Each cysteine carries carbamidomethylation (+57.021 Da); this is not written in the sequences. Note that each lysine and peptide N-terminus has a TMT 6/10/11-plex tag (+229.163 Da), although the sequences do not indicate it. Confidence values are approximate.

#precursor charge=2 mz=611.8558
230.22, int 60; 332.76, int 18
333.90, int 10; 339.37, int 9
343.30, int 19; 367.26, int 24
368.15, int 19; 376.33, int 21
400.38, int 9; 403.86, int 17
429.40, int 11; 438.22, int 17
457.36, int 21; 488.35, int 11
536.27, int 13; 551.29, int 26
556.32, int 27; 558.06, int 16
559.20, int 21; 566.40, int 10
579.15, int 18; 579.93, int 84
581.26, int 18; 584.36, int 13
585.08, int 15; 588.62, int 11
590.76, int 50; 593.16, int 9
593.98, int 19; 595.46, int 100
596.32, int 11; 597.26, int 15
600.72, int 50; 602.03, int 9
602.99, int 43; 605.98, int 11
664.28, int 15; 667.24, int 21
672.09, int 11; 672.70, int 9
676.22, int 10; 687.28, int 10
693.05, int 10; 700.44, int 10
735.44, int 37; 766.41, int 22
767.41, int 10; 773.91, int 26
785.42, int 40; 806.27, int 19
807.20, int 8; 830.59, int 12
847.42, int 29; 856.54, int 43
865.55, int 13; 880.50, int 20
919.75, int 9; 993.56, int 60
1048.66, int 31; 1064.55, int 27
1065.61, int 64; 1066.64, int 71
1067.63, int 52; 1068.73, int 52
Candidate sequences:
  GGLVMCK: good, 90%
Precursor error: -0.7 ppm
Share of listed intensity explained: 14%
Cleavages seen: 4 of 6
Protein: Serine hydroxymethyltransferase (PAPYR_5925, A0ABQ8UKY6)
Stretches of unproven order: G1-L3
Identified fragments:
230.22, int 60 = ?; 332.76, int 18 = ?
333.90, int 10 = ?; 339.37, int 9 = ?
343.30, int 19 = ?; 367.26, int 24 = ?
368.15, int 19 = ?; 376.33, int 21 = y1
400.38, int 9 = ?; 403.86, int 17 = ?
429.40, int 11 = a3; 438.22, int 17 = ?
457.36, int 21 = b3; 488.35, int 11 = ?
536.27, int 13 = y2; 551.29, int 26 = ?
556.32, int 27 = b4; 558.06, int 16 = ?
559.20, int 21 = ?; 566.40, int 10 = ?
579.15, int 18 = ?; 579.93, int 84 = ?
581.26, int 18 = ?; 584.36, int 13 = ?
585.08, int 15 = ?; 588.62, int 11 = ?
590.76, int 50 = ?; 593.16, int 9 = ?
593.98, int 19 = ?; 595.46, int 100 = ?
596.32, int 11 = ?; 597.26, int 15 = ?
600.72, int 50 = ?; 602.03, int 9 = ?
602.99, int 43 = prec-H2O^2; 605.98, int 11 = ?
664.28, int 15 = ?; 667.24, int 21 = y3
672.09, int 11 = ?; 672.70, int 9 = ?
676.22, int 10 = ?; 687.28, int 10 = b5
693.05, int 10 = ?; 700.44, int 10 = ?
735.44, int 37 = ?; 766.41, int 22 = y4
767.41, int 10 = y4 isotope; 773.91, int 26 = ?
785.42, int 40 = ?; 806.27, int 19 = ?
807.20, int 8 = ?; 830.59, int 12 = ?
847.42, int 29 = b6; 856.54, int 43 = ?
865.55, int 13 = ?; 880.50, int 20 = ?
919.75, int 9 = ?; 993.56, int 60 = ?
1048.66, int 31 = ?; 1064.55, int 27 = ?
1065.61, int 64 = ?; 1066.64, int 71 = ?
1067.63, int 52 = ?; 1068.73, int 52 = ?

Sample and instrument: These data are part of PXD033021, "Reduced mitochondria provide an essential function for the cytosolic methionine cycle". The sample comes from Paratrimastix pyriformis. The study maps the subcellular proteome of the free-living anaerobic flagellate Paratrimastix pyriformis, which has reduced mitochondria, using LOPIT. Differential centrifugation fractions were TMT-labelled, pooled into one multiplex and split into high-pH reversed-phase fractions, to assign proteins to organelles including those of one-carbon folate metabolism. Sample conditions: material: cells; tmt channels: differential centrifugation subcellular fractions (LOPIT). The protein sample was treated with trypsin for digestion. MS2 spectra: CID, acquired on Orbitrap Fusion. Low-resolution MS/MS; allow 0.5 m/z on fragment masses.